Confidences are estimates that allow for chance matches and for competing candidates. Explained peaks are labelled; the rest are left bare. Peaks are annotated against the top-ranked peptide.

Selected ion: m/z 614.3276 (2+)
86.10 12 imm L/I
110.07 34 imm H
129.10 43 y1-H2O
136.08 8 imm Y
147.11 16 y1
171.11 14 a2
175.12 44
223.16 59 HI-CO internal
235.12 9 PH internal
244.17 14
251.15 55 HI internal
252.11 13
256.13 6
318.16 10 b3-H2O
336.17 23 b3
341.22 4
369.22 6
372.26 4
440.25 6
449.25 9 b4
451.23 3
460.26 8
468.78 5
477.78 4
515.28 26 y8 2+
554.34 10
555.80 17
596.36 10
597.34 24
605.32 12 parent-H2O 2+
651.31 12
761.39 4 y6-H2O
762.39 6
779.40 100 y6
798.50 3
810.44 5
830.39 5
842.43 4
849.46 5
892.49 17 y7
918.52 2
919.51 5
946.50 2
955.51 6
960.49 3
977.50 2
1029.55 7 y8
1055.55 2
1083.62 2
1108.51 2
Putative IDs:
* TPHIPYRESK [0.90]
Modified residues: none | Elemental formula: C55H86N16O16 | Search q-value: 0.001 | Protein match: Kinesin-like protein KIF11 (Kif11, Q6P9P6) | Protein positions: 305-314 | Neutral mass: 1226.641 Da | Stretches of unproven order: T1-P2, P5-S9

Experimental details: Taxonomy: Mus musculus. The sample: material: nuclear extract; extract: GFP-trap immunoprecipitate. enzyme=trypsin. Recorded with HCD fragmentation (instrument: Q Exactive HF-X).